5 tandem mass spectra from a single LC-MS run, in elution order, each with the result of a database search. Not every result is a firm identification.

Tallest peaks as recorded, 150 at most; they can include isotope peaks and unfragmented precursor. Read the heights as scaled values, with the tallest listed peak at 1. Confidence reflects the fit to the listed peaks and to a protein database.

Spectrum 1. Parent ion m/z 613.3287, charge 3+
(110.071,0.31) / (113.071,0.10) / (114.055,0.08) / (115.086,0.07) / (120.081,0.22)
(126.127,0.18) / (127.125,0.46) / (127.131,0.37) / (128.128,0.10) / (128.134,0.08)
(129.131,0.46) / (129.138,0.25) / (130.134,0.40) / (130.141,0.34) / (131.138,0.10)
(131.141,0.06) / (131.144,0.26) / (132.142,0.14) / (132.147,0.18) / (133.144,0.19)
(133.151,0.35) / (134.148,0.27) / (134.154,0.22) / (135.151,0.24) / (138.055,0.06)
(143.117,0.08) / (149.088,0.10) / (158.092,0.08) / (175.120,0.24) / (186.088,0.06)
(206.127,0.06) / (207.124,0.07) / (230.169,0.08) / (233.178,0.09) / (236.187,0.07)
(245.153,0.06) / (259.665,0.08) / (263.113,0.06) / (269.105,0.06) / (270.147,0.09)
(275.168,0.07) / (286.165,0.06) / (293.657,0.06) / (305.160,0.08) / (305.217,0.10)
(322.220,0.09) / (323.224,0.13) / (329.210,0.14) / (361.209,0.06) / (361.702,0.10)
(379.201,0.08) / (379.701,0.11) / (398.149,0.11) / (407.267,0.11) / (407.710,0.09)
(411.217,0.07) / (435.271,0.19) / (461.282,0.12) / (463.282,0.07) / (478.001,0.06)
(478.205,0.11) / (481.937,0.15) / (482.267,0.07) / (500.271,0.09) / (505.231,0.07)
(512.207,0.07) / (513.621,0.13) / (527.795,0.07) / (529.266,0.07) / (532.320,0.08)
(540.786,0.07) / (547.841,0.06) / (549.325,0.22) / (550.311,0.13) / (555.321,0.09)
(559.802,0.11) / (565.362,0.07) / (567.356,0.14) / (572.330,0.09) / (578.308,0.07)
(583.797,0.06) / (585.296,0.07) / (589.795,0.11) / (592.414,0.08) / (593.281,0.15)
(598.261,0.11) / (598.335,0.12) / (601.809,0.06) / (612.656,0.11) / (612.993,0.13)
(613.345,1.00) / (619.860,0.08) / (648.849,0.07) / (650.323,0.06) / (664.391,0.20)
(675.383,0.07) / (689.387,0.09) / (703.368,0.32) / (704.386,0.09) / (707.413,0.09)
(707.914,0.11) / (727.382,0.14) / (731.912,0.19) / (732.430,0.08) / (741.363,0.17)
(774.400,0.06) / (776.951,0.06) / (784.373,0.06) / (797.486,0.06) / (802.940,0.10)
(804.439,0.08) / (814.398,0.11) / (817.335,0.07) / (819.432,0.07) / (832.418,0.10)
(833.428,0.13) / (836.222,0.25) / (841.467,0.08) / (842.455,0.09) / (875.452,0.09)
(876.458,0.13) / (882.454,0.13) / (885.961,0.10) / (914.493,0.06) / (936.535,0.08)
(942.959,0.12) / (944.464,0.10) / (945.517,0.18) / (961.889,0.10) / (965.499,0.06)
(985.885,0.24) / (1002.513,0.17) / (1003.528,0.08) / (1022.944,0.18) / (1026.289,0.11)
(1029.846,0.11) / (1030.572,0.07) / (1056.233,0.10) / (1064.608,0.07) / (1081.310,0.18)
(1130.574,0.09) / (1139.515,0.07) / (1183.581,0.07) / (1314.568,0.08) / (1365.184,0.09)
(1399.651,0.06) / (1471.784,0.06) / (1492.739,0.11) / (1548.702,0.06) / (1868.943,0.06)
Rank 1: [TMTpro]-TGSRQ[Deamidated]GIEMHLFR isolated at M+1
Certainty: 90%
Marked peaks: 129.131 is tag reporter; 127.125 is tag reporter; 130.134 is tag reporter; 127.131 is tag reporter; 133.151 is tag reporter; 130.141 is tag reporter; 703.368 is y5; 110.071 is Imm-H; 134.148 is tag reporter; 131.144 is tag reporter; 129.138 is tag reporter; 135.151 is tag reporter; 175.120 is y1; 120.081 is Imm-F; 134.154 is tag reporter; 133.144 is tag reporter; 435.271 is y3; 126.127 is tag reporter; 132.147 is tag reporter; 1002.513 is y8; 132.142 is tag reporter; 612.993 is prec 3+; 833.428 is y6 M+1; 876.458 is b6-NH3 M+1; 550.311 is b3; 814.398 is y6-H2O; 398.149 is int. EMH; 131.138 is tag reporter; 832.418 is y6; 128.128 is tag reporter; 407.710 is y6-H2O 2+; 689.387 is b4-NH3; 572.330 is y4; 875.452 is b6-NH3; 128.134 is tag reporter; 305.160 is y2-NH3; 158.092 is y1-NH3; 463.282 is b2; 131.141 is tag reporter

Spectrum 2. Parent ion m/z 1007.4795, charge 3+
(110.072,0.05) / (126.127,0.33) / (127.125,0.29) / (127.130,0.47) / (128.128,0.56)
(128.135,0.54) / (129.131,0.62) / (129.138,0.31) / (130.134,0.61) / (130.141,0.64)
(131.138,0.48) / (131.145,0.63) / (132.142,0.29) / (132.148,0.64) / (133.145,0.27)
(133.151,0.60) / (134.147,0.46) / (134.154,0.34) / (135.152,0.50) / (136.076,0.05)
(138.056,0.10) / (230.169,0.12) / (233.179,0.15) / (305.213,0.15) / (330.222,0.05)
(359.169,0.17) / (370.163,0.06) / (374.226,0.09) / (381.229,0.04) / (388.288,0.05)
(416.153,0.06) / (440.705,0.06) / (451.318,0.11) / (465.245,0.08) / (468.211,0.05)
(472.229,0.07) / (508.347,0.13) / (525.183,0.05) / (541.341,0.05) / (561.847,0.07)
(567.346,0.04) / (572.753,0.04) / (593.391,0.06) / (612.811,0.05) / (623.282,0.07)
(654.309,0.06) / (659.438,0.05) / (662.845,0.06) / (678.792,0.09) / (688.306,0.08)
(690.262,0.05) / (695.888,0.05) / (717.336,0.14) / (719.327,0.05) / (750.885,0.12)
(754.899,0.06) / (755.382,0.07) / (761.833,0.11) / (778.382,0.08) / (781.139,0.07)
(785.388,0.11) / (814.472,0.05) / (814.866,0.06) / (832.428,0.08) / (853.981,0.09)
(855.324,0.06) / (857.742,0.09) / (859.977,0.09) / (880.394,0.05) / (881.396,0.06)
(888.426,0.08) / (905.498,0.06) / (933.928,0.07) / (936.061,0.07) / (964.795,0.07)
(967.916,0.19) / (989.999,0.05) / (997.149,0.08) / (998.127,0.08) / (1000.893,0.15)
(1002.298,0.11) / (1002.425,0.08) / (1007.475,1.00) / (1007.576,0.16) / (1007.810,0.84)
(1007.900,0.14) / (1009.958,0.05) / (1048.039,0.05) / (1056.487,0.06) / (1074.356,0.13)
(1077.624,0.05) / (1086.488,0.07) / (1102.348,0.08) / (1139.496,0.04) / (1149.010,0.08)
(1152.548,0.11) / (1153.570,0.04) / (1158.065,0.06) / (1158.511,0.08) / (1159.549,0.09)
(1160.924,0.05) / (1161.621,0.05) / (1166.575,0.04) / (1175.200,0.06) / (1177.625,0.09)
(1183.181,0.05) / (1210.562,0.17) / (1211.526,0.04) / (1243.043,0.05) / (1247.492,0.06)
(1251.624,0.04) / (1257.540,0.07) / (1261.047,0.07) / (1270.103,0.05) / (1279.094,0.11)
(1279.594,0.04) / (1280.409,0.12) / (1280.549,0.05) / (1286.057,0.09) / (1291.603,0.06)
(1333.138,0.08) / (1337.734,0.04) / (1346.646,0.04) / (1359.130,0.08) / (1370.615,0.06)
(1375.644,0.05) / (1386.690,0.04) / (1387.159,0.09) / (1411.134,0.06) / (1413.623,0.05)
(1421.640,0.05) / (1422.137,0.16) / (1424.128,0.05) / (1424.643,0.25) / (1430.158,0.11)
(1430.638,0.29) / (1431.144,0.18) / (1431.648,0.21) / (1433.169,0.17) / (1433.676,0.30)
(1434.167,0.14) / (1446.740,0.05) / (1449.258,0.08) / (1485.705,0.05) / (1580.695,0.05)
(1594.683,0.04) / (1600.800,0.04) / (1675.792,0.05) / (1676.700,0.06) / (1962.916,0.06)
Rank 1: unidentified

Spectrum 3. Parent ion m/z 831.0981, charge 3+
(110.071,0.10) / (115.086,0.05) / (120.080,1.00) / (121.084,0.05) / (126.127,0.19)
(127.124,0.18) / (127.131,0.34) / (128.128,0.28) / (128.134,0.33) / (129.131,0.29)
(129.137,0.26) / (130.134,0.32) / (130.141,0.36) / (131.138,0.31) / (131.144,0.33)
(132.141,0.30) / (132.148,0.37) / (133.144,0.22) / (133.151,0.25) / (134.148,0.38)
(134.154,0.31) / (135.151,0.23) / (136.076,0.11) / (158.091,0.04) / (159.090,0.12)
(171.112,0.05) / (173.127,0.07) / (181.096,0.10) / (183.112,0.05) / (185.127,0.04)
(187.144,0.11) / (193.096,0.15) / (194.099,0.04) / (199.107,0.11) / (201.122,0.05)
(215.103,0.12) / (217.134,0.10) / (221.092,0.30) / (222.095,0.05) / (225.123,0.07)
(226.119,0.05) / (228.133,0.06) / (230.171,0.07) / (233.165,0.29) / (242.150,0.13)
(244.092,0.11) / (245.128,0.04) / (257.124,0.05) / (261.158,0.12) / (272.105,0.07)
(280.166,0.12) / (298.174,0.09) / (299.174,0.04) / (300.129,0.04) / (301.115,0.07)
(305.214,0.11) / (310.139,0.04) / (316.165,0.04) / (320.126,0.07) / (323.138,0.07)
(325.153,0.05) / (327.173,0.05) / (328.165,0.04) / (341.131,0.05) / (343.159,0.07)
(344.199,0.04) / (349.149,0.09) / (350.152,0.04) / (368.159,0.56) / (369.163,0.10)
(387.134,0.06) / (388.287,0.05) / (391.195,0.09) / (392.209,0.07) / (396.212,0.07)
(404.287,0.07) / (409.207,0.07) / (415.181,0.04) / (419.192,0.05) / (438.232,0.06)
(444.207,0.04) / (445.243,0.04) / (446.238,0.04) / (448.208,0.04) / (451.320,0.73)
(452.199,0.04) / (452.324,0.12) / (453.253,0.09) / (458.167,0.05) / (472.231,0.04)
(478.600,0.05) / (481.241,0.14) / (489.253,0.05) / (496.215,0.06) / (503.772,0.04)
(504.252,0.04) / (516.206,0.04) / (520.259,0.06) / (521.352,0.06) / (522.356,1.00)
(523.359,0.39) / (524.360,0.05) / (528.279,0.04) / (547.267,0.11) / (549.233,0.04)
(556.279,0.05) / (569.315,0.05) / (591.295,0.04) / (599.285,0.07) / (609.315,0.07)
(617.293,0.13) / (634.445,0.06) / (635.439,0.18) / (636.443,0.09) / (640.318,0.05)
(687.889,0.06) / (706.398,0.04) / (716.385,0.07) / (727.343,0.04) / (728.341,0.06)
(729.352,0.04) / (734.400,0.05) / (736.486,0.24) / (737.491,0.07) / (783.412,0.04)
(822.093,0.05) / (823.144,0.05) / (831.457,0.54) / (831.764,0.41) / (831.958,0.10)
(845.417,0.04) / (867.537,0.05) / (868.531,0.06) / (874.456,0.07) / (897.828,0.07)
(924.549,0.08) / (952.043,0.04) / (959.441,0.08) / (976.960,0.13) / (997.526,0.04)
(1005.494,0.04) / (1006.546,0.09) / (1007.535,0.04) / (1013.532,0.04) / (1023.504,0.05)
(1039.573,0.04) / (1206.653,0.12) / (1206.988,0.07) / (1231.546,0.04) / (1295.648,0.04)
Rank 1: GYFIQPTVFGDVQDGMTIAK[TMTpro]
Certainty: 99%
Marked peaks: 120.080 is Imm-F; 522.356 is y2; 451.320 is y1; 368.159 is b3; 523.359 is y2 M+1; 134.148 is tag reporter; 132.148 is tag reporter; 130.141 is tag reporter; 127.131 is tag reporter; 128.134 is tag reporter; 131.144 is tag reporter; 130.134 is tag reporter; 131.138 is tag reporter; 134.154 is tag reporter; 221.092 is b2; 132.141 is tag reporter; 129.131 is tag reporter; 233.165 is int. FI-CO; 128.128 is tag reporter; 129.137 is tag reporter; 133.151 is tag reporter; 736.486 is y4; 135.151 is tag reporter; 133.144 is tag reporter; 126.127 is tag reporter; 635.439 is y3; 127.124 is tag reporter; 193.096 is a2; 481.241 is b4; 617.293 is int. PTVFGD; 242.150 is int. IQ; 280.166 is int. PTV-H2O; 452.324 is y1 M+1; 215.103 is int. DV; 261.158 is int. FI; 244.092 is int. QD; 136.076 is Imm-Y; 305.214 is whole tag; 199.107 is int. PT; 181.096 is int. PT-H2O; 369.163 is b3 M+1; 298.174 is int. PTV; 636.443 is y3 M+1; 924.549 is y6; 173.127 is int. TV-CO; 343.159 is int. DVQ; 737.491 is y4 M+1; 301.115 is int. QDG; 320.126 is int. FGD; 228.133 is int. VQ; 121.084 is Imm-F M+1; 171.112 is int. PT-CO; 524.360 is y2 M+2; 226.119 is int. QP; 222.095 is b2 M+1; 183.112 is int. TV-H2O; 419.192 is int. VFGD; 201.122 is int. TV; 445.243 is int. PTVF; 185.127 is int. IA; 194.099 is a2 M+1; 299.174 is int. PTV M+1; 591.295 is b5-H2O; 1039.573 is y7

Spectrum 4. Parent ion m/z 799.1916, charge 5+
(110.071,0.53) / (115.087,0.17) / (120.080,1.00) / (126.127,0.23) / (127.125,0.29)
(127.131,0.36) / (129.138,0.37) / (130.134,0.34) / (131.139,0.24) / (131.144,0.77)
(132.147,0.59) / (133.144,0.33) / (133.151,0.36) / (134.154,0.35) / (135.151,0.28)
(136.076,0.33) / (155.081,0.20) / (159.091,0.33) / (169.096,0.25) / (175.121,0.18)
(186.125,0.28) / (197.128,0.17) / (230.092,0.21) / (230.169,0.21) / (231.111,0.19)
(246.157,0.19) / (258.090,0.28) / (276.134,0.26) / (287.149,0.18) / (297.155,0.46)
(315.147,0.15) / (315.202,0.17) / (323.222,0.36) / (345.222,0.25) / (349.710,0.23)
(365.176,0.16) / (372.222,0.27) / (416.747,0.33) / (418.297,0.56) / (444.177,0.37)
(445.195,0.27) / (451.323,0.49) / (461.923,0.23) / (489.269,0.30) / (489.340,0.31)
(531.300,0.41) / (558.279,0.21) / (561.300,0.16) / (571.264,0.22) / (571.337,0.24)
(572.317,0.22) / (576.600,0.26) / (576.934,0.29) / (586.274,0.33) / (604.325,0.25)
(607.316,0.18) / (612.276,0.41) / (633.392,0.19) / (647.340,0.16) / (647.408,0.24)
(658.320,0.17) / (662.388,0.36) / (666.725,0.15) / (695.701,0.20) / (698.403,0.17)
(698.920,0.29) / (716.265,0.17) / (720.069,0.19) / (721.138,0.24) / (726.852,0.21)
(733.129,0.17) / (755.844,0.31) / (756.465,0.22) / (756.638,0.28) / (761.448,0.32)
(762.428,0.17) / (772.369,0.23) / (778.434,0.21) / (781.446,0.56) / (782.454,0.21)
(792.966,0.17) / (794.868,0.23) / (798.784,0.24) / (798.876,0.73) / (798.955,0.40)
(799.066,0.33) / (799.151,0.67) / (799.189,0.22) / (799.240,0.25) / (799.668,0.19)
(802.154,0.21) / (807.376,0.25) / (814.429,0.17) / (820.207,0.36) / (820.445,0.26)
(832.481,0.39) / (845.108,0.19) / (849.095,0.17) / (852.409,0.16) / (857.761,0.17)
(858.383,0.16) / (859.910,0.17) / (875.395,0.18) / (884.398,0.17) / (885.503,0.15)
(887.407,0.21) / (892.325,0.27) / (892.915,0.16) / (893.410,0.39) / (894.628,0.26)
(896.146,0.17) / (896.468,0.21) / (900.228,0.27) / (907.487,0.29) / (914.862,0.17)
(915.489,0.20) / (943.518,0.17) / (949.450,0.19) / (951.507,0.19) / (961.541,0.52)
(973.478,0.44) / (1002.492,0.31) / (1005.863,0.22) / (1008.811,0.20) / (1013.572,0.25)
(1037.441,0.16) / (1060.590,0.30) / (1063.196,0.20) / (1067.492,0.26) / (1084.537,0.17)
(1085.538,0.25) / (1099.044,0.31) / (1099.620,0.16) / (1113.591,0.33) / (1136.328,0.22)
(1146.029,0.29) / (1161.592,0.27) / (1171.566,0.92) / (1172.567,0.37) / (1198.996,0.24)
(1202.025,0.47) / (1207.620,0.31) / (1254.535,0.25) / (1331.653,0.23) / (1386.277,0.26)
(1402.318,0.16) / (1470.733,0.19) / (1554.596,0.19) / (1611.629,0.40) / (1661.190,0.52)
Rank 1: [TMTpro]-IAGTNAEVM[Oxidation]PAQWEFQIGPC[Carbamidomethyl]EGISMGDHLWVAR isolated at M+1
Certainty: 95%
Marked peaks: 120.080 is Imm-F; 1171.566 is y10; 131.144 is tag reporter; 132.147 is tag reporter; 781.446 is y6; 418.297 is b1; 110.071 is Imm-H; 961.541 is b7; 297.155 is int. PAQ; 612.276 is int. PAQWE; 531.300 is y4; 832.481 is b6; 893.410 is y16 2+ M+1; 1172.567 is y10 M+1; 129.138 is tag reporter; 127.131 is tag reporter; 133.151 is tag reporter; 134.154 is tag reporter; 130.134 is tag reporter; 133.144 is tag reporter; 159.091 is Imm-W; 761.448 is b5; 1207.620 is b9; 489.340 is b2; 1060.590 is b8; 576.934 is y15 3+ M+1; 127.125 is tag reporter; 135.151 is tag reporter; 576.600 is y15 3+; 1067.492 is y9-NH3; 1085.538 is y9 M+1; 345.222 is y3; 807.376 is y14-NH3 2+; 131.139 is tag reporter; 647.408 is b4; 126.127 is tag reporter; 896.468 is y7; 782.454 is y6 M+1; 726.852 is y13-H2O 2+; 1470.733 is y13; 949.450 is y17 2+; 246.157 is y2; 175.121 is y1; 1084.537 is y9; 884.398 is y16-NH3 2+; 943.518 is b7-H2O; 892.915 is y16 2+

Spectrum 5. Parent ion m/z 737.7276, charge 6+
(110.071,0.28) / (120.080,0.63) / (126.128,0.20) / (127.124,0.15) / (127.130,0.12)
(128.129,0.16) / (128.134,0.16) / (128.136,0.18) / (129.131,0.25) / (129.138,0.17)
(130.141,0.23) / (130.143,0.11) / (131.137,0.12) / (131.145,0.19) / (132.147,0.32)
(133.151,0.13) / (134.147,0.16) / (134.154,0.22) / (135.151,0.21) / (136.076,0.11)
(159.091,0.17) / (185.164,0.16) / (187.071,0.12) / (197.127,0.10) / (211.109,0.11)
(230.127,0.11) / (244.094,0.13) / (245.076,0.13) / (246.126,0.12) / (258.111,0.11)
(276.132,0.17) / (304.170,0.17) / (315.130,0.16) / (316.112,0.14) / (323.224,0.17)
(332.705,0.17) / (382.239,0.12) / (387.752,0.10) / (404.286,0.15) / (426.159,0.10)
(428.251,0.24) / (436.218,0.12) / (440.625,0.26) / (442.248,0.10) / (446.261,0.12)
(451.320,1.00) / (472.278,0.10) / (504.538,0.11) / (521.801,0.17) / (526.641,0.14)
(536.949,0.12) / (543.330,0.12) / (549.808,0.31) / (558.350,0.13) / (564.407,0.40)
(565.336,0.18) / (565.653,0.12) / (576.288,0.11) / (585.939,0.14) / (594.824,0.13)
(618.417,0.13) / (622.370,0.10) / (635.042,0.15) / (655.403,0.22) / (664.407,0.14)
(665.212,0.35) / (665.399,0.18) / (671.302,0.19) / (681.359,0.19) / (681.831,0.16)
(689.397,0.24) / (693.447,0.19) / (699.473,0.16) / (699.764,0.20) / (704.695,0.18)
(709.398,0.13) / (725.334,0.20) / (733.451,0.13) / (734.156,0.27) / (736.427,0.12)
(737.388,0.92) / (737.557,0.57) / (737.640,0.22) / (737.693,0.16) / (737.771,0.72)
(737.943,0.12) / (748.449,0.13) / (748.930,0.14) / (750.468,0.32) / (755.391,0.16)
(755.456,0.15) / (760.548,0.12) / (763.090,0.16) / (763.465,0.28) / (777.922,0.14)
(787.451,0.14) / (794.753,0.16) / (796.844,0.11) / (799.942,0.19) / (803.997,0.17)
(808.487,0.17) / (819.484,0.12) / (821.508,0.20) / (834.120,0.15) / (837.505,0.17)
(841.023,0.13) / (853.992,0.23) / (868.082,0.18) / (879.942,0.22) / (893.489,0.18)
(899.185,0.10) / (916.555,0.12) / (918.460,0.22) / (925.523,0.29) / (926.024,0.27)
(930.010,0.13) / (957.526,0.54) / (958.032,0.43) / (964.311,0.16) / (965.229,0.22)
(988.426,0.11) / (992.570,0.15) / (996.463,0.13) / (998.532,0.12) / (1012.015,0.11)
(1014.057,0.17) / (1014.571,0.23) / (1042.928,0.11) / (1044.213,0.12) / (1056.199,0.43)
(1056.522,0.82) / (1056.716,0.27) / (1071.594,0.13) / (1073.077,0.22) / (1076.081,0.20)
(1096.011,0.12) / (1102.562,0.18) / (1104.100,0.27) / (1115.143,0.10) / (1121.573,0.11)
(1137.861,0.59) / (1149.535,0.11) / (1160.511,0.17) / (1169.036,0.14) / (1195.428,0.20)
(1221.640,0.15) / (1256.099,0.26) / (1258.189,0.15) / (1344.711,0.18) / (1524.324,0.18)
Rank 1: [TMTpro]-M[Oxidation]LVVLLQANRDPDAGIDEAQVEQDAQALFQAGELK[TMTpro] isolated at M+1
Certainty: 90%
Marked peaks: 451.320 is y1; 120.080 is Imm-F; 737.557 is prec 6+; 957.526 is b15 2+; 958.032 is b15 2+ M+1; 564.407 is y2; 750.468 is y4; 132.147 is tag reporter; 763.465 is b4; 129.131 is tag reporter; 130.141 is tag reporter; 134.154 is tag reporter; 135.151 is tag reporter; 126.128 is tag reporter; 821.508 is y5; 131.145 is tag reporter; 693.447 is y3; 893.489 is b13 2+; 128.136 is tag reporter; 565.336 is b2; 129.138 is tag reporter; 1014.057 is b16 2+; 128.129 is tag reporter; 128.134 is tag reporter; 699.473 is b4-CH4SO; 134.147 is tag reporter; 315.130 is int. QDA; 127.124 is tag reporter; 787.451 is b11 2+; 664.407 is b3; 316.112 is int. DEA; 244.094 is int. DAG; 133.151 is tag reporter; 733.451 is y4-NH3; 1071.594 is b17 2+; 127.130 is tag reporter; 131.137 is tag reporter; 258.111 is int. AGE; 130.143 is tag reporter

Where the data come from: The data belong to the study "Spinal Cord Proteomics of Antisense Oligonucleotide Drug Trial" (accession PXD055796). Organism(s): Homo sapiens. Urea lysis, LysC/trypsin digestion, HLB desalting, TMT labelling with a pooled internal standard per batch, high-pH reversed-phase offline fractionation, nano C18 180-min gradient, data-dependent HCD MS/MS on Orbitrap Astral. Sample conditions: run type: fraction series; material: spinal cord tissue; extract: high-pH reversed-phase peptide fraction; fraction: 86. Protein cleavage by trypsin. The spectra come from Orbitrap Astral, and fragmentation was by HCD.